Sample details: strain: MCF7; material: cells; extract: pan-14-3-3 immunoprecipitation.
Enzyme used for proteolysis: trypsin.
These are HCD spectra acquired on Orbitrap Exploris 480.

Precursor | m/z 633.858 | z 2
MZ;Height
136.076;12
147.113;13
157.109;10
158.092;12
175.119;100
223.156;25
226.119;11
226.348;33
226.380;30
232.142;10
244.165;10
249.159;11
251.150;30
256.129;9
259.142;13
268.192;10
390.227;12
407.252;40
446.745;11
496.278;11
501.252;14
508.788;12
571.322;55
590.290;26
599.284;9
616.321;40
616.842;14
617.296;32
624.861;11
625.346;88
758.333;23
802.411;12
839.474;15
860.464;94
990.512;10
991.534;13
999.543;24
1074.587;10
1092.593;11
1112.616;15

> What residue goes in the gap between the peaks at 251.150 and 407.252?
The step is 156.102; arginine (R) has residue mass 156.101 and matches it.

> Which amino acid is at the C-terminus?
Arginine, symbol R.

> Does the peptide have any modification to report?
No modification to report.

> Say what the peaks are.
175.119  y1
860.464  y7
508.788  y8^2
251.150  b2
407.252  b3
446.745  b7^2
496.278  b8^2
1092.593  b9
157.109  y1-H2O
158.092  y1-NH3
259.142  y2-NH3
999.543  y8-NH3
1112.616  y9-NH3
390.227  b3-NH3
1074.587  b9-H2O
223.156  a2
625.346  precursor-NH3^2
226.119  int(PQ)
136.076  immonium Y

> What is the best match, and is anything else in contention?
#1 HLRPPQYVTR (high)

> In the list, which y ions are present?
y1, y7 and y8.

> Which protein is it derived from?
Protein FAM83H (FAM83H, Q6ZRV2), residues 67 to 76.